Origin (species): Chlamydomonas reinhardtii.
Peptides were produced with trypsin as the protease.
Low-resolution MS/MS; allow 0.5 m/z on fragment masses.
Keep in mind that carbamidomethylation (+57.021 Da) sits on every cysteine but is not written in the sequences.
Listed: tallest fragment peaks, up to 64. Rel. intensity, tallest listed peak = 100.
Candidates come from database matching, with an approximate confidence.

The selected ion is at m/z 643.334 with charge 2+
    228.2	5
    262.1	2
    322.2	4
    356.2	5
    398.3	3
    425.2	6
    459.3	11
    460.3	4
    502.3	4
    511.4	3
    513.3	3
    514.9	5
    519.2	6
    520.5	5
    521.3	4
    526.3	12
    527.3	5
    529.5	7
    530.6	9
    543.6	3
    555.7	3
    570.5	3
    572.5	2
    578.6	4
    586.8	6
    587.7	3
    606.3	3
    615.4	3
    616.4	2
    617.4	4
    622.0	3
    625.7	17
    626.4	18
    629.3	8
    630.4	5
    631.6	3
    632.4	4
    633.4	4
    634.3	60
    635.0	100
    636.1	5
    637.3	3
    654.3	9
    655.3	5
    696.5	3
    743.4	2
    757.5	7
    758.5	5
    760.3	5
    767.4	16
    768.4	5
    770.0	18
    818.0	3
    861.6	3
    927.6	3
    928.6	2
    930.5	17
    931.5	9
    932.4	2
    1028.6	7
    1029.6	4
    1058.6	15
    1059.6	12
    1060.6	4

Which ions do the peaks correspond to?
322.2 [y2]; 398.3 [b4-H2O]; 459.3 [y3]; 460.3 [y3+i]; 511.4 [b5-H2O]; 572.5 [y4]; 634.3 [prec-H2O²⁺]; 757.5 [y6]; 927.6 [y8]; 1028.6 [y9]; 1029.6 [y9+i]

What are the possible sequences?
EQTGLQGIHFR
How sure: 0.99

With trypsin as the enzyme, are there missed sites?
None.

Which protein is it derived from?
Uncharacterized protein (CHLRE_14g625750v5, A0A2K3CYB4), residues 143 to 153.